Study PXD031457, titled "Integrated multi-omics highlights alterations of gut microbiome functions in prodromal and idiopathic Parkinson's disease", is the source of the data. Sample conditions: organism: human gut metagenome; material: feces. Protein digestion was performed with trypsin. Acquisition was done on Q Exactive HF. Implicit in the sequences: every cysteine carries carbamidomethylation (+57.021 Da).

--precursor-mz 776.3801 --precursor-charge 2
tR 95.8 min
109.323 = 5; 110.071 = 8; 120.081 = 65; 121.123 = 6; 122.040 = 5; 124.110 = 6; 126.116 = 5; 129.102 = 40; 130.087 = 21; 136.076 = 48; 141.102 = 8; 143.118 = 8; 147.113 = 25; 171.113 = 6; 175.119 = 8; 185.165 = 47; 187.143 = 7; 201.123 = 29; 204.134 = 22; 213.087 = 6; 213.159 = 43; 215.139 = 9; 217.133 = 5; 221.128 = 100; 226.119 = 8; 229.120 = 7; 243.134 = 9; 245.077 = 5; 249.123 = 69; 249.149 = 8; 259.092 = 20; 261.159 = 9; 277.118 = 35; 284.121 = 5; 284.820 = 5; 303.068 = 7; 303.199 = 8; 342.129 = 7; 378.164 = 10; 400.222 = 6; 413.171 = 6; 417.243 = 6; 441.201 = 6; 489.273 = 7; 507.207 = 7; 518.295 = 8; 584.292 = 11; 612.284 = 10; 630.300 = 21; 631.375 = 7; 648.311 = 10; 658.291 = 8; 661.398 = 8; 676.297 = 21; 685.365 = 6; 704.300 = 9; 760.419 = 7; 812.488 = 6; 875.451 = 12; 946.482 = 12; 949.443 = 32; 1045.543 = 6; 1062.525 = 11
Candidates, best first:
1) TFEEVADELTNVGK | confident
Modified residues: none; Theoretical neutral mass: 1550.7464 Da; Error: -0.5 ppm; Cleavages seen: 12 of 13; Residues the ladder does not order: T1-F2
Fragment annotation: 221.128 a2, 249.123 b2, 120.081 F immonium, 129.102 y1-H2O, 147.113 y1, 204.134 y2, 130.087 y1-NH3, 875.451 y8, 946.482 y9, 378.164 b3, 303.199 y3, 518.295 y5, 631.375 y6, 760.419 y7, 507.207 b4, 1045.543 y10, 400.222 y4-NH3, 417.243 y4